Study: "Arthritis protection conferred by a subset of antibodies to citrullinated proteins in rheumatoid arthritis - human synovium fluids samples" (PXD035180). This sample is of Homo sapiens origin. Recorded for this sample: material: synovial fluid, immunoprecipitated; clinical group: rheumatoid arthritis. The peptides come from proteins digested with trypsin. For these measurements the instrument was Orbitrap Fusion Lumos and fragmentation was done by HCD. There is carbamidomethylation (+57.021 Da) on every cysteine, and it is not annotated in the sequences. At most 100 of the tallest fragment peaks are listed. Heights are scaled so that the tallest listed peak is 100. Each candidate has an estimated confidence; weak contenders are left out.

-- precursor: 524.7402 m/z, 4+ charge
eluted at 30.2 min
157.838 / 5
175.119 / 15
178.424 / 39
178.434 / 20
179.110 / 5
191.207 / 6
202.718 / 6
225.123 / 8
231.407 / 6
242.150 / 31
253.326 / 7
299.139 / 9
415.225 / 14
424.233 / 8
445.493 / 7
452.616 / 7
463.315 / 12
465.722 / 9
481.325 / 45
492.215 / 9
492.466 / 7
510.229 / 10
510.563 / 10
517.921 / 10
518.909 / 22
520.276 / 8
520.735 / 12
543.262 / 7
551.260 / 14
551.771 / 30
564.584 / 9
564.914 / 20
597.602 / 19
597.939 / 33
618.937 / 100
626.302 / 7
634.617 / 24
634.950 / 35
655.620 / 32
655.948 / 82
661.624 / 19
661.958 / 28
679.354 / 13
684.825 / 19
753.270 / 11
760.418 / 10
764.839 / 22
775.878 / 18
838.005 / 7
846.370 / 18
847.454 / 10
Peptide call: IQYYCHEPYYKM(ox)QTR
Match confidence: 99%
Mods: oxidation on M12
Mass error: +1.2 ppm
Backbone bonds with an ion: 10 of 14
Protein match: Complement C1r subcomponent (C1R, P00736)
Location: 402-416
Taxon: Homo sapiens
Residues whose order the peaks leave open: H6-E7, P8-Y10, Q13-T14
Annotation: y1 +R 175.12; y4 +M(ox)QT 551.26; y5 +K 679.35; y8++ +PYY 551.77; y10++ +HE 684.83; y11++ +C 764.84; y11+++ 510.23; y12++ +Y 846.37; y12+++ 564.58; y13+++ +Y 618.94; y14+++ +Q 661.62; b2 +IQ 242.15; b12+++ 564.91; y8-NH3++ 543.26; b2-NH3 225.12; y11+++ isotope 510.56; y14+++ isotope 661.96